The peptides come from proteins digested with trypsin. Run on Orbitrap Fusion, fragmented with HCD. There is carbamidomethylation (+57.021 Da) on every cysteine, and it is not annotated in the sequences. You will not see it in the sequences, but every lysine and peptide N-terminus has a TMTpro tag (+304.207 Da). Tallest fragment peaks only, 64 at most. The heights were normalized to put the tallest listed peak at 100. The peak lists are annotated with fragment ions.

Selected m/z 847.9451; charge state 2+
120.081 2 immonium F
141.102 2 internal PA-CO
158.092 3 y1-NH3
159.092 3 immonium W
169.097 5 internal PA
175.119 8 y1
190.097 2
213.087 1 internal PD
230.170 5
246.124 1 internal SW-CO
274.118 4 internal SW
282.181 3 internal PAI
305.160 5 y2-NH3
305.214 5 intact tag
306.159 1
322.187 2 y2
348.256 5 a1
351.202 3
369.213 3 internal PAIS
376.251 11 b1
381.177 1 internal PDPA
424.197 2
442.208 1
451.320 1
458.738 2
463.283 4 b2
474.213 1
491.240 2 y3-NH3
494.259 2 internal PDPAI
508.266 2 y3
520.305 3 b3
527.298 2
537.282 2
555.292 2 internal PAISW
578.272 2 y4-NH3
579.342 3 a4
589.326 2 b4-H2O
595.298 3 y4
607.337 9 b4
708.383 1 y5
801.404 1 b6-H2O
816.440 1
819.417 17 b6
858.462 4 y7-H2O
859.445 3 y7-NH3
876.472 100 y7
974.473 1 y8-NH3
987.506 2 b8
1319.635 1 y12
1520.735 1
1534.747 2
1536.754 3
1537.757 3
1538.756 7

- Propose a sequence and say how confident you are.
  ASGSPDPAISWFR
Confidence in the match: 0.99
Competing matches: -

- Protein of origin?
  Neural cell adhesion molecule 2 (Ncam2, Q6RKB3), residues 234 to 246.